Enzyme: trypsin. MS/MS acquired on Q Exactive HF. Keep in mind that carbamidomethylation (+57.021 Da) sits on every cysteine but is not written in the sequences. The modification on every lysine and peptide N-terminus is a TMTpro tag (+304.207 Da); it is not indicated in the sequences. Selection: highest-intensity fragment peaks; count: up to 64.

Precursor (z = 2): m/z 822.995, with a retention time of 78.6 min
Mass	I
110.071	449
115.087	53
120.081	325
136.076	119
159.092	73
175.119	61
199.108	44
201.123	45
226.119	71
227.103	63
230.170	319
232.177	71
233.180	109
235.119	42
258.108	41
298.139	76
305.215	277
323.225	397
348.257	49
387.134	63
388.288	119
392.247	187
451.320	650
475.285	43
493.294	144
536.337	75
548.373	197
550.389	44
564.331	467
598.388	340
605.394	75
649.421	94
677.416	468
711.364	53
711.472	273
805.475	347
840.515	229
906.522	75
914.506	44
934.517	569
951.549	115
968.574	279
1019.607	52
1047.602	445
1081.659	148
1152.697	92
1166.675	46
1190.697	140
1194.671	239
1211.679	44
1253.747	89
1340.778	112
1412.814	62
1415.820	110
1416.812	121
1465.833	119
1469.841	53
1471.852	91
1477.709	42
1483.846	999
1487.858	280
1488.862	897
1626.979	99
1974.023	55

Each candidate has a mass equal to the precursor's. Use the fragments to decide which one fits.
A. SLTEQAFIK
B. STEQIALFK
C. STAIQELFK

STAIQELFK, listed as C.

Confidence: very high
Peaks accounted for:
  120.081 F immonium
  258.108 internal QE
  305.215 cleaved tag
  392.247 b1
  451.320 y1
  475.285 b2-H2O
  493.294 b2
  536.337 a3
  564.331 b3
  598.388 y2
  649.421 a4
  677.416 b4
  711.472 y3
  805.475 b5
  840.515 y4
  906.522 a6
  934.517 b6
  951.549 y5-NH3
  968.574 y5
  1019.607 a7
  1047.602 b7
  1081.659 y6
  1152.697 y7
  1166.675 a8
  1194.671 b8
  1253.747 y8